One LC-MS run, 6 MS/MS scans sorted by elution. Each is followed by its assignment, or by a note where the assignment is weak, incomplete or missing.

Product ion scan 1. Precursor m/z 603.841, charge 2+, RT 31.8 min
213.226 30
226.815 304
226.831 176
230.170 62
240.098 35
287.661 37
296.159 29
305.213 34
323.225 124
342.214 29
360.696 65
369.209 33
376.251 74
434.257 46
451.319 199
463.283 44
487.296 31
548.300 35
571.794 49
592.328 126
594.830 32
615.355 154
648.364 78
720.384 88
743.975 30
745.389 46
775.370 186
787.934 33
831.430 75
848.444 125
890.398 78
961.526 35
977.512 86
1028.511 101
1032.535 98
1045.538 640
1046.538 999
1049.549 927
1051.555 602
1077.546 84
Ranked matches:
- [+304.2071]-ASQ[+0.9840]QQLAR	0.90
Monoisotopic mass: 1205.6689 Da
Source protein: ATP synthase subunit alpha (atpA, Q6MGM5)
Species: Bdellovibrio bacteriovorus
Neutral mass: 1205.667 Da
Order taken from the database: A7-R8
Matched peaks: {"y4": 487.30, "y5": 615.36, "y7": 831.43, "b1": 376.25, "b2": 463.28, "b3": 592.33, "b4": 720.38, "b5": 848.44, "b6": 961.53, "y3-NH3": 342.21, "precursor-H2O^2": 594.83, "intact tag": 305.21}

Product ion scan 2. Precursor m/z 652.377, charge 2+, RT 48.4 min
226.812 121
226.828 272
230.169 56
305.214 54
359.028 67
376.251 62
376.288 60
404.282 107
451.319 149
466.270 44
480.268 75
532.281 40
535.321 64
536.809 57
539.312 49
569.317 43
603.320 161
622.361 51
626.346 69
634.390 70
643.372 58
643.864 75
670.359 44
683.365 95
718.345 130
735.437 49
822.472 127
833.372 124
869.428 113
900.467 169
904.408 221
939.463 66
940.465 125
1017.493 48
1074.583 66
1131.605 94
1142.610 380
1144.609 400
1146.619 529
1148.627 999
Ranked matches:
- [+304.2071]-VMVTSHLGR	0.99
Monoisotopic mass: 1302.7403 Da
Neutral mass: 1302.739 Da
Order taken from the database: G8-R9
Matched peaks: {"y5": 569.32, "y6": 670.36, "y8": 900.47, "b1": 404.28, "b2": 535.32, "b3": 634.39, "b4": 735.44, "b5": 822.47, "b6^2": 480.27, "b7^2": 536.81, "a1": 376.29, "precursor-H2O^2": 643.37, "precursor-NH3^2": 643.86, "intact tag": 305.21}

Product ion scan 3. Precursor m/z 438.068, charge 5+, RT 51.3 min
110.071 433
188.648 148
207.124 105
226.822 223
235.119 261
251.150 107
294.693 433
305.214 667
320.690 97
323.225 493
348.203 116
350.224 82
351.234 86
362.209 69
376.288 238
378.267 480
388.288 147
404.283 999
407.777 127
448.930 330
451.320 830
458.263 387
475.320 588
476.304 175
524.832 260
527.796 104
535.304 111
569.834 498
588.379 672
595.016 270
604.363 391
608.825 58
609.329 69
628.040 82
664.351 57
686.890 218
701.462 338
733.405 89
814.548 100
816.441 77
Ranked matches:
- NVMNRPDIK[+304.2071]ILHK[+304.2071]	0.60
- other	0.40
Neutral mass: 2185.304 Da
Matched peaks: {"y1": 451.32, "y2": 588.38, "y2^2": 294.69, "y3": 701.46, "y3^2": 351.23, "y4": 814.55, "y4^2": 407.78, "b9^2": 686.89, "b9^3": 458.26, "immonium H": 110.07, "intact tag": 305.21}

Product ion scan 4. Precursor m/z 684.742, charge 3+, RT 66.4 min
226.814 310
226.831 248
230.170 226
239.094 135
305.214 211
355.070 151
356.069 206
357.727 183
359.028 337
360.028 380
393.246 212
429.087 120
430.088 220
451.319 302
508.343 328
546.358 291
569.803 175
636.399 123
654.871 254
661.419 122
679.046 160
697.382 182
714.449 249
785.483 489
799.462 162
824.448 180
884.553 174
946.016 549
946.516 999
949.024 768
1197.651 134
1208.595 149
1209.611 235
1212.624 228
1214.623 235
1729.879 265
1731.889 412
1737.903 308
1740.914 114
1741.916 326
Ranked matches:
- [+304.2071]-IGAPAAVQIQYQGK[+304.2071]	0.99
Monoisotopic mass: 2051.2025 Da
Neutral mass: 2051.204 Da
Order taken from the database: I1-A3, P4-A5, Q8-Q10
Matched peaks: {"y1": 451.32, "y2": 508.34, "y3": 636.40, "y4": 799.46, "b3": 546.36, "b5": 714.45, "b6": 785.48, "b7": 884.55, "intact tag": 305.21}

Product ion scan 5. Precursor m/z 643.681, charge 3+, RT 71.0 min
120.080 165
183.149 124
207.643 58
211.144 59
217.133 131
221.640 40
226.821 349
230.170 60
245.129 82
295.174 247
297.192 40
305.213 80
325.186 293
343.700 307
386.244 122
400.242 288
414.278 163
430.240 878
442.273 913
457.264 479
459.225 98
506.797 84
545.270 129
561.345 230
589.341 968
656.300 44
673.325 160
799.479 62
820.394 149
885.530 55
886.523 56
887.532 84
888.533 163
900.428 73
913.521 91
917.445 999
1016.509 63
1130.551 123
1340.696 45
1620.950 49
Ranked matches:
- [+304.2071]-HFPLNVPFQN[+0.9840]GPTR	0.99
Monoisotopic mass: 1928.0229 Da
Neutral mass: 1928.021 Da
Order taken from the database: G11-R14
Matched peaks: {"y4": 430.24, "y5": 545.27, "y6": 673.33, "y7": 820.39, "y8": 917.45, "y8^2": 459.23, "y9": 1016.51, "y10": 1130.55, "y12": 1340.70, "b1": 442.27, "b1^2": 221.64, "b2": 589.34, "b2^2": 295.17, "b3^2": 343.70, "b4": 799.48, "b4^2": 400.24, "b5": 913.52, "b5^2": 457.26, "b6^2": 506.80, "y6-NH3": 656.30, "y8-NH3": 900.43, "a1": 414.28, "a2": 561.35, "a5": 885.53, "internal PL-CO": 183.15, "internal PL": 211.14, "internal FP-CO": 217.13, "internal FP": 245.13, "internal PLN": 325.19, "immonium F": 120.08, "intact tag": 305.21}

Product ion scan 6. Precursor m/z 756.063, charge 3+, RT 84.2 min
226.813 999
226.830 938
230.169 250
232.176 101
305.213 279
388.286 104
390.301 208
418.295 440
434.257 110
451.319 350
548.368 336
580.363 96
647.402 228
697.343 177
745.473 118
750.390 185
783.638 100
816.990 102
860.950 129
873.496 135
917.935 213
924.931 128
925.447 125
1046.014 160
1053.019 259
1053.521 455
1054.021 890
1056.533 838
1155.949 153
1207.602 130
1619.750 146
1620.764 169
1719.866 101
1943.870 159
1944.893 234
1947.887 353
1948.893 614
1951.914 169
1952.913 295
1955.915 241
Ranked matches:
- [+304.2071]-LTQPEWFGWSQEK[+304.2071] + a sodium ion in place of a proton (+21.982 Da) (site open)	0.40
- other	0.60
Neutral mass: 2265.167 Da
Matched peaks: {"y1": 451.32, "y7": 1207.60, "y8^2": 697.34, "y10": 1619.75, "y12^2": 924.93, "b1": 418.30, "b3": 647.40, "b5": 873.50, "a1": 390.30, "precursor-NH3^3": 750.39, "intact tag": 305.21, "y10 M+1": 1620.76}

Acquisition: For digestion, trypsin was used. Instrument used: Orbitrap Fusion Lumos.